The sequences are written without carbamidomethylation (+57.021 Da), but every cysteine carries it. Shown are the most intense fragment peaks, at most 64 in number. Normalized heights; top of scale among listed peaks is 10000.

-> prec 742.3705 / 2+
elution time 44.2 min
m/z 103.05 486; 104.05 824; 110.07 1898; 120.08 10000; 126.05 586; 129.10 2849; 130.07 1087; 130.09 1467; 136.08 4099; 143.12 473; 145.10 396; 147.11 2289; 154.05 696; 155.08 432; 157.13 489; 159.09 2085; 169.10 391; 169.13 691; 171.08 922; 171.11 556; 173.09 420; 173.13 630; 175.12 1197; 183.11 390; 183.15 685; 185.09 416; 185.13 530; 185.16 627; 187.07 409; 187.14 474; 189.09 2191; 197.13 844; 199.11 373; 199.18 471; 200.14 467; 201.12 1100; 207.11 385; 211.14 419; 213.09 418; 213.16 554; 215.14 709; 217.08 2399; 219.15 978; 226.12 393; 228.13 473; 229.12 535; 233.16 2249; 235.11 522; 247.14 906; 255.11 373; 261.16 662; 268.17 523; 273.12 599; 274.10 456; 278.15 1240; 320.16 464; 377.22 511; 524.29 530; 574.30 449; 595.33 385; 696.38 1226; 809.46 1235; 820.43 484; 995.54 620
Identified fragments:
y_1	147.11
y_2	278.15
y_3	377.22
y_4	524.29
y_5	595.33
y_6	696.38
y_7	809.46
y_8	995.54
b_2	217.08
b_3	274.10
y_1-H2O	129.10
y_1-NH3	130.09
a_2	189.09
TA-CO internal	145.10
TA-H2O internal	155.08
TA internal	173.09
EG internal	187.07
LT-CO internal	187.14
LT-H2O internal	197.13
LT internal	215.14
FV-CO internal	219.15
FV internal	247.14
GNT-H2O internal	255.11
GNT internal	273.12
TAF internal	320.16
immonium M	104.05
immonium F	120.08
immonium W	159.09
Candidate: SEGNTWLTAFVMK
ID confidence: 0.99
PTMs: none; Precursor error: +5.9 ppm; Bond coverage: 10 of 12; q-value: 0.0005; Measured neutral mass: 1482.726 Da

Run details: The proteins had been digested by trypsin. Instrument: Q Exactive (fragmentation by HCD).